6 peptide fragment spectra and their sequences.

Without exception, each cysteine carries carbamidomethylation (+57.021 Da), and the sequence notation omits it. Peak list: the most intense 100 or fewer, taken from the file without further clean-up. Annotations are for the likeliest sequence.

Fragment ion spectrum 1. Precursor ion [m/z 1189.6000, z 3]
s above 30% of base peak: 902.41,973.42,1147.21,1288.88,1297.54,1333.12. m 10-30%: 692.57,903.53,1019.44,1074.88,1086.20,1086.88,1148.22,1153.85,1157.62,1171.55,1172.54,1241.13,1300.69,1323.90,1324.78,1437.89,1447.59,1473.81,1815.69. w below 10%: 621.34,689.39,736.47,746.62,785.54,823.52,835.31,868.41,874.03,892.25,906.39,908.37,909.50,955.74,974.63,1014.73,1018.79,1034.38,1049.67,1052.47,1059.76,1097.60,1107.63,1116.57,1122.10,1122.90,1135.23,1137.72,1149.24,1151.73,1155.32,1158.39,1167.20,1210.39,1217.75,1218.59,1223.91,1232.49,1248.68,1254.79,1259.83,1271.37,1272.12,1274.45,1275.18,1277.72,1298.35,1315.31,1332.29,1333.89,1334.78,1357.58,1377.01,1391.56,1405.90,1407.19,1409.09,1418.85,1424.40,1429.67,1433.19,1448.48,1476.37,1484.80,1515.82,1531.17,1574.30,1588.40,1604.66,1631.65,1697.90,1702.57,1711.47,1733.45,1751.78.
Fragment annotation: 621.34 = y6 | 785.54 = b7 | 902.41 = y9 | 903.53 = y9 M+1 | 908.37 = b18^2 | 973.42 = y10 | 1019.44 = b9 | 1074.88 = b21^2 | 1157.62 = y12 | 1241.13 = b24^2 | 1288.88 = b25-18^2 | 1297.54 = b25^2 | 1333.12 = b26^2 | 1391.56 = y28^2 | 1473.81 = b29^2 or b14 | 1484.80 = y29^2 | 1531.17 = b30^2 | 1604.66 = y16 | 1631.65 = b16 | 1751.78 = y17 | 1815.69 = b18
Leading candidate: LAATELWYAKPDGGSAAIFDAFNAIAPIADSTGNK
Conf.: 99%
Alternatives: none
Bonds covered: 13 of 34
Neutral mass: 3565.778 Da
Residues the ladder does not order: L1-L6, Y8-A9, K10-A16, A17-I18, D20-A21, F22-N23, P27-A29, S31-K35

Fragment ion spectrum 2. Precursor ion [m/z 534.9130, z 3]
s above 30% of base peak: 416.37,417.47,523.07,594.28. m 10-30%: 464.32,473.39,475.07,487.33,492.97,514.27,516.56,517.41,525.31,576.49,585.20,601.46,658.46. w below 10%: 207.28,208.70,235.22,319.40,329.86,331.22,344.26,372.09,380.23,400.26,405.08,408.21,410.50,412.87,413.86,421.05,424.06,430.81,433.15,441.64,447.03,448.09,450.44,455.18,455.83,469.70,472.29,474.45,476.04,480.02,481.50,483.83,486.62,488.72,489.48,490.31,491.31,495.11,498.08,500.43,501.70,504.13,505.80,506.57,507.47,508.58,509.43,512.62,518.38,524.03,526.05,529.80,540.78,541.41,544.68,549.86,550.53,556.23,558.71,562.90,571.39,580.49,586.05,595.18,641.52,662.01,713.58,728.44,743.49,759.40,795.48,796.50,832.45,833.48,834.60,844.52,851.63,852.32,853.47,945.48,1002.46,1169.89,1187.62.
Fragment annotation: 208.70 = y4^2 | 319.40 = y3 | 400.26 = b3 | 413.86 = b7-18^2 | 416.37 = y4 | 430.81 = y9^2 | 464.32 = b8-18^2 | 473.39 = b8^2 | 487.33 = y5 or b4 | 492.97 = b9-18^2 | 495.11 = y10^2 | 594.28 = b11^2 | 601.46 = y6 | 658.46 = y7 | 743.49 = b6 | 759.40 = y8 | 844.52 = b7 | 1002.46 = b9 | 1187.62 = b11
Leading candidate: DFHSQQTTGNAPSGR
Conf.: 99%
Alternatives: none
Bonds covered: 8 of 14
Neutral mass: 1601.717 Da
Residues the ladder does not order: D1-H3, S4-Q5, N10-A11, S13-R15

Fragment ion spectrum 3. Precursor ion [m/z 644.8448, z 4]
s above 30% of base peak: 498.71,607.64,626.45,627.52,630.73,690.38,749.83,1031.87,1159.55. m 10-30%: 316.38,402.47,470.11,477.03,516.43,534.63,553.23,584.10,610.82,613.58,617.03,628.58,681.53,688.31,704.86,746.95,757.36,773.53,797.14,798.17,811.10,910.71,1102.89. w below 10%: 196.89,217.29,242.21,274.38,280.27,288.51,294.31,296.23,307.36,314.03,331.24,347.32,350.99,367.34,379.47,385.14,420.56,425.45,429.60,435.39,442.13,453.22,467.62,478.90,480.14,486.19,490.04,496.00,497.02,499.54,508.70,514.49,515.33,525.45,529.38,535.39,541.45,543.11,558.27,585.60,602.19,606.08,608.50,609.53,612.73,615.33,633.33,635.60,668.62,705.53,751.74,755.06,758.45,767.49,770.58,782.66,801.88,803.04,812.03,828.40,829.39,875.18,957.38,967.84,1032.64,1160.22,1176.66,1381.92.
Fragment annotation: 331.24 = y3 | 402.47 = y4 | 525.45 = b6-18 | 543.11 = y10^2 | 617.03 = b13-18^2 | 630.73 = b7 | 681.53 = b14-18^2 | 690.38 = b14^2 | 746.95 = b15^2 | 767.49 = b8 | 811.10 = b16^2 | 875.18 = b17^2 | 910.71 = b18^2 | 1031.87 = b20^2 | 1159.55 = b23^2
Leading candidate: LGVGESSHGEPISEIQQALELAALK
Conf.: 99%
Alternatives: none
Bonds covered: 11 of 24
Neutral mass: 2575.350 Da
Residues the ladder does not order: L1-S7, G9-E14, L19-E20, L24-K25

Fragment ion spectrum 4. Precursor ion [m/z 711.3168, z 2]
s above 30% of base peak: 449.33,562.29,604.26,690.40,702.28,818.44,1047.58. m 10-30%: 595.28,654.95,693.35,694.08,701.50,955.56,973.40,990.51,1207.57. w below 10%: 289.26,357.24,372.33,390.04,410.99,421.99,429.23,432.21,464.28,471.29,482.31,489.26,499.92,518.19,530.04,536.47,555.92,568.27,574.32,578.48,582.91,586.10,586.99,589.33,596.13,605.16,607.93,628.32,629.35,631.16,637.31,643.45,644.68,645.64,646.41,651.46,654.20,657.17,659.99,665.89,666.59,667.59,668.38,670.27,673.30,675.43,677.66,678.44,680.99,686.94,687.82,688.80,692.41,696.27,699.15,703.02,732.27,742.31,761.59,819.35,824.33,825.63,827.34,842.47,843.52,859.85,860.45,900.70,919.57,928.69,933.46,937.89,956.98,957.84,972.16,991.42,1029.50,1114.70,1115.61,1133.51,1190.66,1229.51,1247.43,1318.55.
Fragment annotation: 289.26 = y3 | 357.24 = b3-18 | 449.33 = y4 | 471.29 = b5-18 | 489.26 = b5 | 562.29 = y5 | 595.28 = y12-18^2 | 604.26 = b6 | 605.16 = b6 M+1 | 654.95 = y13^2 | 673.30 = y6-17 | 690.40 = y6 | 702.28 = parent-18^2 | 732.27 = b8 | 761.59 = y7 | 818.44 = y8 | 819.35 = y8 M+1 | 842.47 = b9-18 | 843.52 = b9-18 M+1 | 860.45 = b9 | 933.46 = y9 | 955.56 = b10-18 | 973.40 = b10 or y10-17 | 990.51 = y10 | 991.42 = y10 M+1 | 1029.50 = y11-18 | 1047.58 = y11 | 1133.51 = b11 | 1207.57 = y12
Leading candidate: LTCGGDGAQICGGR
Conf.: 99%
Alternatives: none
Bonds covered: 11 of 13
Neutral mass: 1420.619 Da
Residues the ladder does not order: G12-R14

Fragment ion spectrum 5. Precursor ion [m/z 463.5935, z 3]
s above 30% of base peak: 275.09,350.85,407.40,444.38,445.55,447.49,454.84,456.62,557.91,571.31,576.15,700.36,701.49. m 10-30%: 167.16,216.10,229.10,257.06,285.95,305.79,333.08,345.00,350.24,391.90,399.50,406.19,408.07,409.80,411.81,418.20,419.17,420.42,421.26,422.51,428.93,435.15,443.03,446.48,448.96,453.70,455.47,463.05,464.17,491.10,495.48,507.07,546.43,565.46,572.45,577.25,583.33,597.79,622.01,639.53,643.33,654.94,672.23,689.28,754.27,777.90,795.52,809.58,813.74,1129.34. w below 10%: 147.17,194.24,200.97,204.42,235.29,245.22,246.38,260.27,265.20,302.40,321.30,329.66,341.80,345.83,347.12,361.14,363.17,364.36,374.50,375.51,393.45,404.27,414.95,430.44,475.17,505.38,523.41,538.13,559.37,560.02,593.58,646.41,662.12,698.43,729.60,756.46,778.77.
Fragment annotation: 147.17 = y1 | 200.97 = b2 | 260.27 = y2 | 350.85 = y6^2 | 407.40 = y7^2 | 409.80 = b7^2 | 565.46 = b10^2 | 571.31 = y5 | 572.45 = y5 M+1 | 576.15 = b5 | 577.25 = b5 M+1 | 622.01 = b11^2 | 689.28 = b6 | 700.36 = y6 | 701.49 = y6 M+1
Leading candidate: TVDFILEDPVIK
Conf.: 99%
Alternatives: none
Bonds covered: 6 of 11
Neutral mass: 1387.759 Da
Residues the ladder does not order: T1-V2, D3-I5, D8-V10

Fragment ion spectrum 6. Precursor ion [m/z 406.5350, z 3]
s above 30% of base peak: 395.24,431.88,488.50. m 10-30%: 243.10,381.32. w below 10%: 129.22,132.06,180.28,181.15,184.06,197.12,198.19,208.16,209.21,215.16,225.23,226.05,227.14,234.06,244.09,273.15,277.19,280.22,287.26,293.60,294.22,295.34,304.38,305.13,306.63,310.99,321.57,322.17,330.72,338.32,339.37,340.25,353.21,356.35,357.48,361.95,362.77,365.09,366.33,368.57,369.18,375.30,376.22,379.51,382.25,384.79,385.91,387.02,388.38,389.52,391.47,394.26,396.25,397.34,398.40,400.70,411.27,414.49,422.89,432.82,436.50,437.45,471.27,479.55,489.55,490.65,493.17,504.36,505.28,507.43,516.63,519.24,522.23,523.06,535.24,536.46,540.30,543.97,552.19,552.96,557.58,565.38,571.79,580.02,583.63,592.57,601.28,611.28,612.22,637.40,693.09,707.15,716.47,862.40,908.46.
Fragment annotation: 226.05 = b2-17 | 243.10 = b2 | 356.35 = b3 | 357.48 = b3 M+1 | 395.24 = b4-18 or b8-18^2 | 431.88 = y8^2 | 488.50 = y9^2
Leading candidate: NQIGGHAETYK
Conf.: 99%
Alternatives: none
Bonds covered: 2 of 10
Neutral mass: 1216.583 Da
Residues the ladder does not order: N1-Q2, G4-K11

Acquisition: Sample organism: Verticillium longisporum. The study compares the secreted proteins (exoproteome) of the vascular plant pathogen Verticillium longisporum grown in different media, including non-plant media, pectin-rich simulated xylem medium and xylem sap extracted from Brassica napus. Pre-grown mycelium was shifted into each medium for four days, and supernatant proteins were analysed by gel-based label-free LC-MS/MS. Sample conditions: strain: Vl43; material: culture supernatant (exoproteome); medium: simulated xylem medium; time: 4 days in test medium after 4 days pre-culture. Proteolysis: trypsin. How were the spectra acquired? On LTQ Orbitrap Velos, using CID. Fragment m/z values are accurate only to about 0.5.